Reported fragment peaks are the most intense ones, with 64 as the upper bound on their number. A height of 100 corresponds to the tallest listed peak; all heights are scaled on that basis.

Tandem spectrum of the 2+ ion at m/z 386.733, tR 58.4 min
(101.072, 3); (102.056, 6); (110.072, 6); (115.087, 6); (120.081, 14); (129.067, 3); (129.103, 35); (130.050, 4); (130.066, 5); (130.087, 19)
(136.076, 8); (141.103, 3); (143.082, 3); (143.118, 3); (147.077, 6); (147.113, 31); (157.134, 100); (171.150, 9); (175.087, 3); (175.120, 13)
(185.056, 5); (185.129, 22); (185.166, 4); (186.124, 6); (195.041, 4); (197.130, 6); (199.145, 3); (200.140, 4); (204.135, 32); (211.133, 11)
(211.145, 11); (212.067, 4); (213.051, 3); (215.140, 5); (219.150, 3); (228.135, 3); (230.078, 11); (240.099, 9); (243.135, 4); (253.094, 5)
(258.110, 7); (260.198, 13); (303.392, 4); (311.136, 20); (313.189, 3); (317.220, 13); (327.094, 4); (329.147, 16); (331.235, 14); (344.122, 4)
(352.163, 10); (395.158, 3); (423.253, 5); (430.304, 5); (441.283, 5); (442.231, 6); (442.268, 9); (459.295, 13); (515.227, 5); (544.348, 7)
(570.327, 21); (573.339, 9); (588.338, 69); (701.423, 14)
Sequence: ALEQALK
Posterior probability: 0.99
Modifications: none
Monoisotopic mass: 771.4491 Da
Bonds covered: 6 of 6
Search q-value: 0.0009
Source protein: Multifunctional fusion protein (P5CDh1, Q8T3P0)
Position in protein: 58-64
Protein's organism: Drosophila melanogaster
Observed mass: 771.451 Da
Peak identities:
147.113 → y1
260.198 → y2
331.235 → y3
459.295 → y4
588.338 → y5
701.423 → y6
185.129 → b2
442.231 → b4
129.103 → y1-H2O
130.087 → y1-NH3
441.283 → y4-H2O
442.268 → y4-NH3
570.327 → y5-H2O
157.134 → a2
215.140 → internal LE-CO
240.099 → internal EQ-H2O
243.135 → internal LE
258.110 → internal EQ
311.136 → internal EQA-H2O
313.189 → internal QAL
329.147 → internal EQA
101.072 → imm Q
102.056 → imm E
Likely also present: DNNLLGK (2+, m/z 387.21): y2 204.135, b2 230.078, y3 317.220, b3 344.122, y4 430.304, y5 544.348

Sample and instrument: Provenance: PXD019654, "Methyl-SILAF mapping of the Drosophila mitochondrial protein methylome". The sample under study is from Drosophila melanogaster. Digestion enzyme: trypsin. Fragmentation technique: HCD.